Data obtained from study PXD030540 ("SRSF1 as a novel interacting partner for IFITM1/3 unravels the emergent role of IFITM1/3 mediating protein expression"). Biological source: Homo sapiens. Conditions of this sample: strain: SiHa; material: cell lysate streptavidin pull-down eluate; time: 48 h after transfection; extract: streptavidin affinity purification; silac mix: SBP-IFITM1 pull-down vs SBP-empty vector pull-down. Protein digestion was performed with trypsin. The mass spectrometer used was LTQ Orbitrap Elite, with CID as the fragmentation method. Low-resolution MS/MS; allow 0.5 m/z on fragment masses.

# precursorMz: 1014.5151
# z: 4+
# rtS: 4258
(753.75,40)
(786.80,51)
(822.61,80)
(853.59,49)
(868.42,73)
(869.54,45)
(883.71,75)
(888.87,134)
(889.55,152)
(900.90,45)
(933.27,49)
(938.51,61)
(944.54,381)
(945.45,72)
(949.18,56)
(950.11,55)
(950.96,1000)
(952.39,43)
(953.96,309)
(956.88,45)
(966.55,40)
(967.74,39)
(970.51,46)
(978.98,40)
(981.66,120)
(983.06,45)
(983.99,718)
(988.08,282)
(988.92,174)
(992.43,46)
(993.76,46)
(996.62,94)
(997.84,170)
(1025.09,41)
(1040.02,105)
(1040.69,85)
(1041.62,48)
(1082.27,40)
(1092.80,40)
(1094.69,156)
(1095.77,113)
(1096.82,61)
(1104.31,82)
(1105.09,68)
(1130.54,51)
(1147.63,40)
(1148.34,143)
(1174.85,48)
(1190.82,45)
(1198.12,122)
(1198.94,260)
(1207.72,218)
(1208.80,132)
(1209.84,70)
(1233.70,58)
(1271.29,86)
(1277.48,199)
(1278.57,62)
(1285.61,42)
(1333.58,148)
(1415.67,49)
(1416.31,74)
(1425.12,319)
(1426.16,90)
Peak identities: 1040.02: y17^2; 1104.31: y18^2; 1147.63: y19^2; 1198.12: y20^2; 1233.70: y21^2; 888.87: y23^3; 1425.12: y25^2; 988.08: y26^3; 853.59: b8; 966.55: b9; 1094.69: b10; 1207.72: b11; 1095.77: b10 M+1; 1208.80: b11 M+1
Shortlist:
1. IIPTLEEGLQLPSPTATSQLPLESDAVEC[+57.0215]LNYQHYK	90%
Elemental formula: C180H284N44O60S
Intensity explained: 24%
Bond coverage: 10 of 35
Observed mass: 4054.031 Da